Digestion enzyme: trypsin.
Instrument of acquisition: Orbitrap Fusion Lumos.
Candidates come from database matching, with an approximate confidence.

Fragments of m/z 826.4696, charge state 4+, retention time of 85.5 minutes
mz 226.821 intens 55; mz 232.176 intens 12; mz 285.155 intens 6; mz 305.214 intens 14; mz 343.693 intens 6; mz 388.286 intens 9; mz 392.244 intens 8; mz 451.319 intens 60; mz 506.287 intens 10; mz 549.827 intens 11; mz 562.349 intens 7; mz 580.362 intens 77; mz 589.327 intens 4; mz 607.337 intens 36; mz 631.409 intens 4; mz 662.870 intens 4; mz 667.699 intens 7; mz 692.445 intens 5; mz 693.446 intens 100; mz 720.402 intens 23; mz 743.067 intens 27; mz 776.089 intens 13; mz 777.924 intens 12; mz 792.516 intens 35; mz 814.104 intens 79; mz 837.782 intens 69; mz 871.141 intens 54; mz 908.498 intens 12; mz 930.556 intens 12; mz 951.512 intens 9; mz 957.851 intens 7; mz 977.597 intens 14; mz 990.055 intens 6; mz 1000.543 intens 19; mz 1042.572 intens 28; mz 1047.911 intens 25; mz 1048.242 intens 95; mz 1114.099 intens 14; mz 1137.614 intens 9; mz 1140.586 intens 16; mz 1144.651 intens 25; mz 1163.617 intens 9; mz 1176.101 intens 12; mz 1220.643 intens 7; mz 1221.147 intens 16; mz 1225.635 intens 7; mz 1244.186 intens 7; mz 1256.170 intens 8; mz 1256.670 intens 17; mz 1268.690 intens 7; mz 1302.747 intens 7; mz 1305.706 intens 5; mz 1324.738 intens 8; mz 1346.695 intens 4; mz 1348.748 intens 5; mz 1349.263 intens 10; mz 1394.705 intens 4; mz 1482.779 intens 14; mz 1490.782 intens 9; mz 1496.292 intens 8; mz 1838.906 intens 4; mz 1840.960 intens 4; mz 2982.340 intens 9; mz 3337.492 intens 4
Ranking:
#1 (tmtpro)-SNTPILVDGK(tmtpro)DVMPEVNAVLEK(tmtpro) with a sodium ion in place of a proton (+21.982 Da) (unlocalised), probability 65%
#2 (tmtpro)-SNTPIIVDGK(tmtpro)DVMPEVNAVLEK(tmtpro) plus a sodium ion in place of a proton (+21.982 Da), site not determined, probability 25%
The I/L forms fit the peaks equally well.
Observed mass: 3301.849 Da
What each peak is under the best match: 693.446 y(3)+, 580.362 y(2)+, 451.319 y(1)+, 607.337 b(3)+, 792.516 y(4)+, 1144.651 b(8)+, 720.402 y(14)+++, 1256.670 b(18)++ isotope, 1221.147 b(17)++ isotope, 977.597 y(6)+, 1114.099 b(15)++, 305.214 intact tag, 930.556 b(6)+, 777.924 y(11)++, 506.287 b(2)+, 1163.617 b(16)++, 1137.614 y(15)++, 1256.170 b(18)++, 392.244 b(1)+, 1324.738 y(9)+, 1220.643 b(17)++, 562.349 y(2)-H2O+, 285.155 int VNA, 990.055 b(13)++, 1305.706 b(19)++, 1348.748 y(19)++, 589.327 b(3)-H2O+, 662.870 y(9)++